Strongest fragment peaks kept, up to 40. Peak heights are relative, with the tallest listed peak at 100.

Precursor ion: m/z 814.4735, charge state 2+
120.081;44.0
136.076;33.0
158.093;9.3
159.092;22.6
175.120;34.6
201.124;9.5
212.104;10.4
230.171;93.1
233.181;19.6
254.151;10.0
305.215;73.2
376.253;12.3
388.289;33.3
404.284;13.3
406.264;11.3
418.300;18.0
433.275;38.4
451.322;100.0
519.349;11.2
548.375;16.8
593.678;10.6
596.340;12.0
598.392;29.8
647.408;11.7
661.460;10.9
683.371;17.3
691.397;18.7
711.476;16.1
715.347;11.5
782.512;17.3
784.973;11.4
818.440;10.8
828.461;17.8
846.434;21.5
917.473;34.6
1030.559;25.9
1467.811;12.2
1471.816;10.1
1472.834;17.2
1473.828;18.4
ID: [TMTpro]-QYSYALFK[TMTpro]
Probability: 99%
Modified residues: a TMTpro tag on the N-terminus and a TMTpro tag on K8
Precursor error: +3.5 ppm
Matched intensity: 50%
Neutral mass: 1626.932 Da
Ion assignments: F immonium 120.08, Y immonium 136.08, cleaved tag 305.22, b1 433.28, y1 451.32, b2 596.34, y2 598.39, b3 683.37, y3 711.48, y4 782.51, a4 818.44, b4 846.43, b5 917.47, b6 1030.56

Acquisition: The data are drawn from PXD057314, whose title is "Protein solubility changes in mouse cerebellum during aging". In terms of species, the sample is from Mus musculus. Recorded for this sample: run type: fraction series; material: cerebellum; fraction: 30. The digest was prepared with trypsin. Instrument used: Orbitrap Exploris 480. Fragmentation used: HCD.